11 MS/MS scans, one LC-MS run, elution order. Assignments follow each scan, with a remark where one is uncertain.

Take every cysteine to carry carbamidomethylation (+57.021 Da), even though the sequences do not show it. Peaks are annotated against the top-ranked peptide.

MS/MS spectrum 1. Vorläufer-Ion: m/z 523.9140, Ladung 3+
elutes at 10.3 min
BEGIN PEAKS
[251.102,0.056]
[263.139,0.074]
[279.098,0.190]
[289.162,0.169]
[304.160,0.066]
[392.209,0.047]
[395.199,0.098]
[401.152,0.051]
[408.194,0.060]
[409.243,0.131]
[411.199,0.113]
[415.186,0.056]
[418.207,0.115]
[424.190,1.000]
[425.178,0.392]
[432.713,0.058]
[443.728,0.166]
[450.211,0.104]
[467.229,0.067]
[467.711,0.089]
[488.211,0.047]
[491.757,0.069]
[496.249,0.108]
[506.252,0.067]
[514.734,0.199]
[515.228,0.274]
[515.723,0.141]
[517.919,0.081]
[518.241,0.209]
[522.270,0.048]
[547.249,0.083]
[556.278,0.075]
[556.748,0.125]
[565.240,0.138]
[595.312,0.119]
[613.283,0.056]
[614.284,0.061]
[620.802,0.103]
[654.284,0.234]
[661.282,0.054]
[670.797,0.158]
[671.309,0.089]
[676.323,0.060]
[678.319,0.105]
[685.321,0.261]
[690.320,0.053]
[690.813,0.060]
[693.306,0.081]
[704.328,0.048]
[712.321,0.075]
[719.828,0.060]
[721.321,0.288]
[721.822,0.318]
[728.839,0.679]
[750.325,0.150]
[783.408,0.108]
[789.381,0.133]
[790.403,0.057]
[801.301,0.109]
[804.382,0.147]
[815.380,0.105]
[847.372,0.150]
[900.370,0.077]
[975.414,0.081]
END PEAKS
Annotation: -
Proposed sequence: unidentified

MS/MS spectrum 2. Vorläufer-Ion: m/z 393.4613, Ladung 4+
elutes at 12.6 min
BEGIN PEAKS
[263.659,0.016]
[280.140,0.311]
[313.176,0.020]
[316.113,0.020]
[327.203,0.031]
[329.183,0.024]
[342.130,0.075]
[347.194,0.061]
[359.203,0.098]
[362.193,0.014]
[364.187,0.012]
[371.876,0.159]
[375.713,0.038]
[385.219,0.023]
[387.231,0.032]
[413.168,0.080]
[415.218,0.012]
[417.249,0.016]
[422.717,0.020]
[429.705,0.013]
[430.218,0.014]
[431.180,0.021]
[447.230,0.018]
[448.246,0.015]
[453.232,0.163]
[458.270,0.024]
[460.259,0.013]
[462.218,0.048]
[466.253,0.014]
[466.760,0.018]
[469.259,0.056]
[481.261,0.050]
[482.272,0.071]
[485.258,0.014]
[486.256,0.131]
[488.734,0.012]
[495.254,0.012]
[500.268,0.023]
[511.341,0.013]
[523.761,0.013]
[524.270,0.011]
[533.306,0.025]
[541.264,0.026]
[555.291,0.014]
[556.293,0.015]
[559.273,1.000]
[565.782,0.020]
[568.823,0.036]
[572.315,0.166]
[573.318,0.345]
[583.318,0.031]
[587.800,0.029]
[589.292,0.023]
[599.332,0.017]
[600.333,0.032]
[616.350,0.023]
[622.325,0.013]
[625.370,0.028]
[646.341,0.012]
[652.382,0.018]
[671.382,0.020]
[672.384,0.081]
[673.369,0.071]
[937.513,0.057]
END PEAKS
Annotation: -
Proposed sequence: unidentified
Part of the spectrum fits: IVNVPSR/2 at m/z 392.74, with b3 327.203, y3 359.203, y4 458.270, y5 572.315, y6 671.382

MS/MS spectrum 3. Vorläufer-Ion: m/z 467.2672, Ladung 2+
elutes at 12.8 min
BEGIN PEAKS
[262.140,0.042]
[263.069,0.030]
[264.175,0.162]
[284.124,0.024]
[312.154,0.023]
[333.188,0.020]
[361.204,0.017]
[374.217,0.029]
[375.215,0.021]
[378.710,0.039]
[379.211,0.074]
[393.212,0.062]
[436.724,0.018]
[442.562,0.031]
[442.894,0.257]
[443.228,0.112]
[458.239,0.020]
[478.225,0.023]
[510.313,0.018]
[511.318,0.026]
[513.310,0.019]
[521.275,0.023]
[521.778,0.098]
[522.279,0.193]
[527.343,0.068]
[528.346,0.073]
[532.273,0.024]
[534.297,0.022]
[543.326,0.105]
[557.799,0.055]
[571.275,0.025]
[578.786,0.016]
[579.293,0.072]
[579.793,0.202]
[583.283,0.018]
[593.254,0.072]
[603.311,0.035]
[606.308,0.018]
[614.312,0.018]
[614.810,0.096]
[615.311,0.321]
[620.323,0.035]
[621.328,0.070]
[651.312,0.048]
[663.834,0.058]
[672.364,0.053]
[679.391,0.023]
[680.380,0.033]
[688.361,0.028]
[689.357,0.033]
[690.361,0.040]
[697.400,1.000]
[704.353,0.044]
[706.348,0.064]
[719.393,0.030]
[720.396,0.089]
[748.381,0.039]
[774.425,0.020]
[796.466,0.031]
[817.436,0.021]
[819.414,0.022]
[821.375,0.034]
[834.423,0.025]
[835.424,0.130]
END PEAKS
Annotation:
m/z 513.310: y5
m/z 697.400: y7 +PS
m/z 796.466: y8 +V
m/z 679.391: y7-H2O
m/z 680.380: y7-NH3
Proposed sequence: HVPSPLAGR [about even, 55%] or another sequence or form [about even, 45%]
Probably co-isolated: NKNPEITAEEVR/3 at m/z 467.25, with y4 532.273, b5 583.283, y5 603.311, y6 704.353, y7 817.436

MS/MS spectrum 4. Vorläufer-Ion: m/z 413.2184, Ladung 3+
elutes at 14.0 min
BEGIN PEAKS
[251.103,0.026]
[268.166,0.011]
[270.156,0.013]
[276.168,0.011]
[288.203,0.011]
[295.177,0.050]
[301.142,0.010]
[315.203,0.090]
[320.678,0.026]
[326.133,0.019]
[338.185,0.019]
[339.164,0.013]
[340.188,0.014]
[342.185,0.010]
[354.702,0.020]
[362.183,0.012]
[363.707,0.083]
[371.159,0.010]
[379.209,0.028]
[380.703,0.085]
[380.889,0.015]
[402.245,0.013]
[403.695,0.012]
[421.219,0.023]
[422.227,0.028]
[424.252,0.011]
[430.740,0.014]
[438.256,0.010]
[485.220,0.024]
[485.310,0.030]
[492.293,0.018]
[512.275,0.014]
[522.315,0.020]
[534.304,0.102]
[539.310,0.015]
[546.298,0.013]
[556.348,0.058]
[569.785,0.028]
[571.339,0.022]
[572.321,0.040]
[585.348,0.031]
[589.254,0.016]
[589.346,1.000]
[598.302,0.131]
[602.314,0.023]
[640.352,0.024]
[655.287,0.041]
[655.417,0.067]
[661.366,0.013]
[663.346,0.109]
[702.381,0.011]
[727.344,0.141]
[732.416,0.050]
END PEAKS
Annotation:
m/z 585.348: y5
m/z 732.416: y6 +F
m/z 430.740: y7^2+ +Q
m/z 512.275: y8^2+ +Y
m/z 569.785: y9^2+ +D
m/z 422.227: y7-NH3^2+
Proposed sequence: VDYQFGQRPK [more likely than not, 70%] or another sequence or form [less likely, 30%]

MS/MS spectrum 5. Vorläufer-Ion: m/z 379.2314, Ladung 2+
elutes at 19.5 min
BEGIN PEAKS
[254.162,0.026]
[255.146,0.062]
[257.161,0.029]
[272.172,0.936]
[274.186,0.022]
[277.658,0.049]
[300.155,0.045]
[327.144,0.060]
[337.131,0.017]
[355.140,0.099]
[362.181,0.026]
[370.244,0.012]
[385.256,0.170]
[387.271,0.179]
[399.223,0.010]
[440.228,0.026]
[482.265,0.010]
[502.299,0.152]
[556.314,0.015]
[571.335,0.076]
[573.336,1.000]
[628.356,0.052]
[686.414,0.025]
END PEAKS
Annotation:
m/z 274.186: y2 +VR
m/z 387.271: y3 +L
m/z 502.299: y4 +D
m/z 573.336: y5 +A
m/z 686.414: y6 +I
m/z 257.161: y2-NH3
m/z 370.244: y3-NH3
m/z 556.314: y5-NH3
m/z 300.155: internal IAD
m/z 399.223: internal ADLV
Proposed sequence: AIADLVR [highly likely, 90%]
Modified residues: none; Theoretical neutral mass: 756.4494 Da; Bond coverage: 5 of 6

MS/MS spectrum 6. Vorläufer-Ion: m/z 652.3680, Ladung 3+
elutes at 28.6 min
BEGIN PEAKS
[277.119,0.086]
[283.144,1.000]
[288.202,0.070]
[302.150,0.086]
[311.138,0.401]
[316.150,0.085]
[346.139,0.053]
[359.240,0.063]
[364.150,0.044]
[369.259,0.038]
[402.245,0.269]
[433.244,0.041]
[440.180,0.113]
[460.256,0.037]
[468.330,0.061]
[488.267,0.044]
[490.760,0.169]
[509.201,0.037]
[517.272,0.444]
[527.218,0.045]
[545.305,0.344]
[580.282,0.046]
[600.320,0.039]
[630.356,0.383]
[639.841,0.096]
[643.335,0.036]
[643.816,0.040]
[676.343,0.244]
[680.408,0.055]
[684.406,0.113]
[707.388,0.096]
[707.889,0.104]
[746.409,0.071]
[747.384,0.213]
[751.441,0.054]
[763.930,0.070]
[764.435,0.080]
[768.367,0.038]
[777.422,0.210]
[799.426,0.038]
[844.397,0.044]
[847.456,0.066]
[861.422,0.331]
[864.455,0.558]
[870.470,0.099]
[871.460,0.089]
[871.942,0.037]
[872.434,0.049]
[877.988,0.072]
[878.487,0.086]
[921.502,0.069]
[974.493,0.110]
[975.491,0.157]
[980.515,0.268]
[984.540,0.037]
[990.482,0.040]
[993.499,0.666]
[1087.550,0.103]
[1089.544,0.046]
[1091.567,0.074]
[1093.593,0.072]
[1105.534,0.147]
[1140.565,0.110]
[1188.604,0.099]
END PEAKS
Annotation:
m/z 600.320: y11^2+
m/z 707.388: y13^2+ +LT
m/z 763.930: y14^2+ +L
m/z 877.988: y16^2+ +DL
m/z 921.502: y17^2+ +S
m/z 316.150: b3 +LSD
m/z 707.889: y13^2+ 13C
m/z 764.435: y14^2+ 13C
m/z 878.487: y16^2+ 13C
Proposed sequence: LSDLLLTPSRDADANLLK [about even, 60%] or another sequence or form [about even, 40%]
Probably co-isolated: VLRVPDANDLNAMGEALR/3 at m/z 652.01, with y2 288.202, y3 359.240, b3 369.259, b4 468.330, y5 545.305, y6 676.343, b6 680.408, y7 747.384, b7 751.441, y8 861.422, b9 980.515, b10 1093.593

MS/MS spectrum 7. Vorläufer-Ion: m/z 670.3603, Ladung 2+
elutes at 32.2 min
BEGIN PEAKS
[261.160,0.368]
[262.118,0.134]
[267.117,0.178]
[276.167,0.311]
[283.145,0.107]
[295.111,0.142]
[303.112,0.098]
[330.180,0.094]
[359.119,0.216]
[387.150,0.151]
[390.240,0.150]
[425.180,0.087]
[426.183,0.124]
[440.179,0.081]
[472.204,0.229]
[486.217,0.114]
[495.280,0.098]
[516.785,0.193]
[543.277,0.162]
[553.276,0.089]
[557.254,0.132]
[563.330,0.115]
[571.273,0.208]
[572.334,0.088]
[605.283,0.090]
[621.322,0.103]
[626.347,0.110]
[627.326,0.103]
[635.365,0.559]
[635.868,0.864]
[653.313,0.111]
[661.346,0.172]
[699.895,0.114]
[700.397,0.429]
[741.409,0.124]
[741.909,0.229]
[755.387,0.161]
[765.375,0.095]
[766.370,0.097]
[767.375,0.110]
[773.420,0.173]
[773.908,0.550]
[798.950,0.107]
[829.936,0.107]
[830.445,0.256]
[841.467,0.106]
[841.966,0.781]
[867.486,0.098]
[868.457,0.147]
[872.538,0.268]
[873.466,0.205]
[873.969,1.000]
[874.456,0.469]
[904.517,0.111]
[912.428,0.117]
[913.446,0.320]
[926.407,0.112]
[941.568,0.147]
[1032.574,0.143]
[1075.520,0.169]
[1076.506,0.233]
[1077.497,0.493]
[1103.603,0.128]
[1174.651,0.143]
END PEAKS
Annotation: -
Proposed sequence: not identified

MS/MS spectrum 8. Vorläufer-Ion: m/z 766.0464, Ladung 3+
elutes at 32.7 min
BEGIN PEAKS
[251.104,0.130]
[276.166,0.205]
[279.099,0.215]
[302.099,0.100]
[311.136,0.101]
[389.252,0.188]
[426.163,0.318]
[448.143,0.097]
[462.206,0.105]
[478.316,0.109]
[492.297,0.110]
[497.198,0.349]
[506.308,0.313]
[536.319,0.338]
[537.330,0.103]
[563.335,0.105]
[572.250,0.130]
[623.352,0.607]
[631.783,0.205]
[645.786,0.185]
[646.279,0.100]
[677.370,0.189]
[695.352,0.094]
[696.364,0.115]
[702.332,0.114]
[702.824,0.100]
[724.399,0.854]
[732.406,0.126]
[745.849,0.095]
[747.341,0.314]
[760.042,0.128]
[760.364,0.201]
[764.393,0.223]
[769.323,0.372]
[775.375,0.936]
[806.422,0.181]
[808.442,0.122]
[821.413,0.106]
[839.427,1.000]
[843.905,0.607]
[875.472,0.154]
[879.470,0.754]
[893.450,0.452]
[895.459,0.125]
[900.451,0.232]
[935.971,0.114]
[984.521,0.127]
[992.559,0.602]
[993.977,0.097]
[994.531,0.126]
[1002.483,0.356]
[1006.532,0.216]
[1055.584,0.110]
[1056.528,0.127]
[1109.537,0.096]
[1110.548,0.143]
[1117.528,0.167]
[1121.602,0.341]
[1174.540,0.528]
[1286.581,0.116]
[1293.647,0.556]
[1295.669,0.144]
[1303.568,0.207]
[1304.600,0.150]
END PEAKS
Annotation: -
Proposed sequence: not identified
Part of the spectrum fits: AILAHPEFIEGDYDTSFLTR/3 at m/z 765.71, with y2 276.166, y3 389.252, b5 506.308, y4 536.319, y5 623.352, y6 724.399, b7 732.406, y7 839.427, b8 879.470, b9 992.559, y8 1002.483, b10 1121.602, y10 1174.540, b12 1293.647

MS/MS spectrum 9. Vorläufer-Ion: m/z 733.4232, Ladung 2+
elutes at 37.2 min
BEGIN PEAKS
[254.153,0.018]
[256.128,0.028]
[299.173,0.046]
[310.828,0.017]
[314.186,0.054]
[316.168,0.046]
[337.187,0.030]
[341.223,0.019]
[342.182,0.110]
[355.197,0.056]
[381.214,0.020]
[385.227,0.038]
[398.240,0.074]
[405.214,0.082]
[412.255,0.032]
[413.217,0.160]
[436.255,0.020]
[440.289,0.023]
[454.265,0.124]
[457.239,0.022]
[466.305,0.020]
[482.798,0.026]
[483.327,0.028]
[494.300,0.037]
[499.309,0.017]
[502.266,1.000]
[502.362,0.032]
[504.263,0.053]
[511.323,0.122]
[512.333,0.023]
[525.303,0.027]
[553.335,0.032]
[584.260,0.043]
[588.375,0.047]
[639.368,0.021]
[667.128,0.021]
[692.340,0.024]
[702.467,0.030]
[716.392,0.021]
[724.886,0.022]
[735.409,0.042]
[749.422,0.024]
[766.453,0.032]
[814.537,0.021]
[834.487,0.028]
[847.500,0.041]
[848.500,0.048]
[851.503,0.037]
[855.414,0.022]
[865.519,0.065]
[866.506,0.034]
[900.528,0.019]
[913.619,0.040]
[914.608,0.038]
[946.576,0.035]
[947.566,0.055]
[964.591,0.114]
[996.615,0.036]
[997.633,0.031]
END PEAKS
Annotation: -
Proposed sequence: no peptide assigned

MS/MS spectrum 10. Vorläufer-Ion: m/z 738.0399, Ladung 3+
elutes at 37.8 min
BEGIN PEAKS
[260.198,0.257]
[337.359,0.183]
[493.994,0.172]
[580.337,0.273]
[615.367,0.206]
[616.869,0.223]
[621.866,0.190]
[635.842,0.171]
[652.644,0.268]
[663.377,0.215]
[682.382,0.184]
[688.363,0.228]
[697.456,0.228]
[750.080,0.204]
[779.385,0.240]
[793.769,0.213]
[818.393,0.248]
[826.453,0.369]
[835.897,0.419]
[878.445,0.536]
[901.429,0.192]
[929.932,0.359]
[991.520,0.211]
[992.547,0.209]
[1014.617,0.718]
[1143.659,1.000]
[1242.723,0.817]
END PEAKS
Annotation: -
Proposed sequence: none found

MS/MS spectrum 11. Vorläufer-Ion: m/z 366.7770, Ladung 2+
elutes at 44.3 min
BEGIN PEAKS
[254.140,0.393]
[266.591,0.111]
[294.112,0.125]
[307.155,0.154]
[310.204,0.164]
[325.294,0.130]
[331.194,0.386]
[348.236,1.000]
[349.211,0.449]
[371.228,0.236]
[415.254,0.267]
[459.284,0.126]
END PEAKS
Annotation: -
Proposed sequence: no peptide assigned

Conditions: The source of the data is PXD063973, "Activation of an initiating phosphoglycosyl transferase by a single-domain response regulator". Sample source (organism): Myxococcus xanthus DK 1622. Protease for the digest: trypsin. Recorded with HCD fragmentation (instrument: Orbitrap Exploris 480).